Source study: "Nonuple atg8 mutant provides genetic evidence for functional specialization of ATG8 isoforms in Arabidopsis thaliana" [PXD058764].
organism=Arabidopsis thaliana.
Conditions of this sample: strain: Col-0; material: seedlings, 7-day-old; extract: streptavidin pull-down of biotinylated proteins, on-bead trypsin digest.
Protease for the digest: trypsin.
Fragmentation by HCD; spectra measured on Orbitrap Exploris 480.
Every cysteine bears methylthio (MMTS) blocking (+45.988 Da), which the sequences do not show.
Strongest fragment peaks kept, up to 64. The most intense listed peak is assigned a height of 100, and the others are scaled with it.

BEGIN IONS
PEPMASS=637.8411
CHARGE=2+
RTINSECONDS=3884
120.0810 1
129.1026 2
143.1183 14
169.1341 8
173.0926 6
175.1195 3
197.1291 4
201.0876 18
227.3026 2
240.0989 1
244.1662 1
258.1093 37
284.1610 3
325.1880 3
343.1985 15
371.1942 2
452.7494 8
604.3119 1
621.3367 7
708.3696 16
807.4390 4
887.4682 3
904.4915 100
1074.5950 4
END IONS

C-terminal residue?
The residue is arginine (R).

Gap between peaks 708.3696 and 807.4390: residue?
The step is 99.0694; valine (V) has residue mass 99.0684 and matches it.

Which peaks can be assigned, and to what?
175.1195 → y1 +R
621.3367 → y5
708.3696 → y6 +S
807.4390 → y7 +V
904.4915 → y8 +P
452.7494 → y8++
1074.5950 → y10 +GI
201.0876 → b2 +AE
258.1093 → b3 +G
371.1942 → b4 +I
604.3119 → y5-NH3
887.4682 → y8-NH3
240.0989 → b3-H2O
173.0926 → a2
343.1985 → a4
169.1341 → int. PV-CO
197.1291 → int. PV
284.1610 → int. PVS

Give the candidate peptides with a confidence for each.
AEGIPVSPYSVR, 99%